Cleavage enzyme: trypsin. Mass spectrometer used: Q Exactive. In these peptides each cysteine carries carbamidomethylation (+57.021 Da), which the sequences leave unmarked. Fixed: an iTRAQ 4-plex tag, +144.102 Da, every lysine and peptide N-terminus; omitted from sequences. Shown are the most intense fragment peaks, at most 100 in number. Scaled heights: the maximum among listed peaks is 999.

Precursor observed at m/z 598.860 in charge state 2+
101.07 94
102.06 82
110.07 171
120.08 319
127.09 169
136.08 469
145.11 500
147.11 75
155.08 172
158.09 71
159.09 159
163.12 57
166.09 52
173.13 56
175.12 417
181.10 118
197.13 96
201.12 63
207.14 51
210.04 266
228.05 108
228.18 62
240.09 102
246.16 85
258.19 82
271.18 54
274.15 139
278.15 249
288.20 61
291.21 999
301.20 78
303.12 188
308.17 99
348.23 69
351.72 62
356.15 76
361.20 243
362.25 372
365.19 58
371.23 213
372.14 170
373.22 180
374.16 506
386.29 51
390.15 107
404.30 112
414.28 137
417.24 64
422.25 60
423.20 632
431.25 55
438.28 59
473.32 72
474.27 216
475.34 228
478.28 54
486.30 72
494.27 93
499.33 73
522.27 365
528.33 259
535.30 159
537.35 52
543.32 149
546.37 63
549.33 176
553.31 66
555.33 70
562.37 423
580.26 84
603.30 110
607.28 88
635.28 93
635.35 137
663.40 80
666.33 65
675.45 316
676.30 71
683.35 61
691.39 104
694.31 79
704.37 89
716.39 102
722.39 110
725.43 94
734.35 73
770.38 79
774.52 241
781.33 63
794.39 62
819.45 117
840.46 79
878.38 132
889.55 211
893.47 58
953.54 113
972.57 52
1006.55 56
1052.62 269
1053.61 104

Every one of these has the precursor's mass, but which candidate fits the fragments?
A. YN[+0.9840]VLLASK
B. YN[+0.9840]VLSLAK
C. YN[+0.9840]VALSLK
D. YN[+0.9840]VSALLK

Choice B, YN[+0.9840]VLSLAK.

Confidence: 99%
Marked peaks: 291.21 -> y1; 362.25 -> y2; 475.34 -> y3; 562.37 -> y4; 675.45 -> y5; 774.52 -> y6; 889.55 -> y7; 308.17 -> b1; 423.20 -> b2; 522.27 -> b3; 635.35 -> b4; 722.39 -> b5; 704.37 -> b5-H2O; 494.27 -> a3; 136.08 -> immonium Y; 145.11 -> tag ion